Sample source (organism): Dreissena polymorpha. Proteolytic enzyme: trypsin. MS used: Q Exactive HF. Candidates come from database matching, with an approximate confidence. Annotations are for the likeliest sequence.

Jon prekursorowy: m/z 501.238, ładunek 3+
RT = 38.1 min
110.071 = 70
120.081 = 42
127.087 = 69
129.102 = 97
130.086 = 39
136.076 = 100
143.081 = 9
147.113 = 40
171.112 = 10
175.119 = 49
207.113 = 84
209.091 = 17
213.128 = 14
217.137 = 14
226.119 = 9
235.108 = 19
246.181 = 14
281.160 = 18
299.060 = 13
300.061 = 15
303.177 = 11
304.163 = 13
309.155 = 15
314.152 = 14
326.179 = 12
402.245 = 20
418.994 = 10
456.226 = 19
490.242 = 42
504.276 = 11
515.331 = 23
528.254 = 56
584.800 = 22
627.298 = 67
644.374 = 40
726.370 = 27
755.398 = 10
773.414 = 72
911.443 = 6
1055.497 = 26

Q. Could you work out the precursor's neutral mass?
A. 1500.692 Da, i.e. (m/z − 1.00728) × 3.

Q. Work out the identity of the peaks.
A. 175.119 = y1 +R, 304.163 = y2 +E, 490.242 = y3 +W, 627.298 = y4 +H, 314.152 = y4^2, 726.370 = y5 +V, 911.443 = y7 +GQ, 456.226 = y7^2, 1055.497 = y9 +GS, 528.254 = y9^2, 110.071 = immonium H

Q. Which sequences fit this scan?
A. MVSEGSGQVHWER, high

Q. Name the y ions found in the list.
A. y1, y2, y3, y4, y5, y7 and y9.

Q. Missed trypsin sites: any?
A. The peptide contains none.

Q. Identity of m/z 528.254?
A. The signal at m/z 528.254 corresponds to y9^2, namely the last 9 residues (GSGQVHWER), charge 2+.

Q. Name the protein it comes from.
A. Alpha-macroglobulin-like TED domain-containing protein (DPMN_108191, A0A9D4K8B4), residues 1 to 13.